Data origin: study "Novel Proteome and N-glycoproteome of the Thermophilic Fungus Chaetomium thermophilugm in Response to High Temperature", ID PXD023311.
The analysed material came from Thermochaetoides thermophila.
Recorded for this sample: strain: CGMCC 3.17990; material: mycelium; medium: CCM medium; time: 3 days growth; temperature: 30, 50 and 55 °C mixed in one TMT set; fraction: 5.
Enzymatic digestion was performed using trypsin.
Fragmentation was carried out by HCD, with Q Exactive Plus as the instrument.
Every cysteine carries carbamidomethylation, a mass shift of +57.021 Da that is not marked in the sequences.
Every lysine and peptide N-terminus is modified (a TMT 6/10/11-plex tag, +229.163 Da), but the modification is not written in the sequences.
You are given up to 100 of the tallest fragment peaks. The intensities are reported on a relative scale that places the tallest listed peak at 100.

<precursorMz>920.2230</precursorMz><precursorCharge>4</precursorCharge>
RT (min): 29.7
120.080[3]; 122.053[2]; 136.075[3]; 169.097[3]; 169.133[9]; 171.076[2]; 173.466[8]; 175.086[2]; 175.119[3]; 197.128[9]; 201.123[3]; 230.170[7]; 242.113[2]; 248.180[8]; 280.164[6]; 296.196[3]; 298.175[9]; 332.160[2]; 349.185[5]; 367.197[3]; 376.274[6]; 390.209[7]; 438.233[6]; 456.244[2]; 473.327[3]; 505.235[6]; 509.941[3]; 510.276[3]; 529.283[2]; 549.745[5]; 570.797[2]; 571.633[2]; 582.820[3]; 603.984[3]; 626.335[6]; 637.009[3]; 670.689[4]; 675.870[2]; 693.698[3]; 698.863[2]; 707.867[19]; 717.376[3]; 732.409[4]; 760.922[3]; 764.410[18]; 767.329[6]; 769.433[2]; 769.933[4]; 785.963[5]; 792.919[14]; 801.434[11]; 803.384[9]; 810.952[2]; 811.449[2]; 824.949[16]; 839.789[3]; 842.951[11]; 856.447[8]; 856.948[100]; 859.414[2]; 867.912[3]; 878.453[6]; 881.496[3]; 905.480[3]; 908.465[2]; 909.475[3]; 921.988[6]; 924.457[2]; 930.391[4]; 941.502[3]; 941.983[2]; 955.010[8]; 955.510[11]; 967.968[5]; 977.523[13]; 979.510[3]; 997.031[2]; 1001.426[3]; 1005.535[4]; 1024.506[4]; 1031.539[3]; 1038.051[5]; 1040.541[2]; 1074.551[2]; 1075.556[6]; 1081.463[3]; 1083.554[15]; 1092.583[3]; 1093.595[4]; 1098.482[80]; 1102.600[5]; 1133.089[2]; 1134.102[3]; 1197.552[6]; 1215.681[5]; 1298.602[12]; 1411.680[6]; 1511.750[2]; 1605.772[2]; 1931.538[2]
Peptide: M[Oxidation]KETAESYLGQPVTSAVITVPAYFN[Deamidated]DSQR (prob. 0.98)
Formula: C157[13C]8H259N37[15N]2O53S
Theoretical neutral mass: 3676.8700 Da
Cleavages seen: 19 of 28
Fragment matches: b11(2+) = 856.95; y9 = 1098.48; b8(2+) = 707.87; b9(2+) = 764.41; b10(2+) = 792.92; y11 = 1298.60; b13(2+) 13C = 955.51; int PV-CO = 169.13; int PVT = 298.18; int PV = 197.13; b13(2+) = 955.01; y3 = 390.21; intact tag = 230.17; y10 = 1197.55; y4 = 505.24; b7(2+) = 626.34; b16-H2O(2+) = 1075.56; int PVT-H2O = 280.16; y12 = 1411.68; y6 = 767.33; y9(2+) = 549.75; y7 = 930.39; b14(2+) = 1005.54; y1 = 175.12; Imm-Y = 136.08; int PA = 169.10; y8 = 1001.43; b17(2+) = 1134.10; y9-NH3 = 1081.46; Imm-F = 120.08; b6(2+) = 582.82; b12(2+) = 905.48; int VT = 201.12; int PVTSA = 456.24; int PAY = 332.16; b8-H2O(2+) = 698.86; b15-NH3(2+) = 1040.54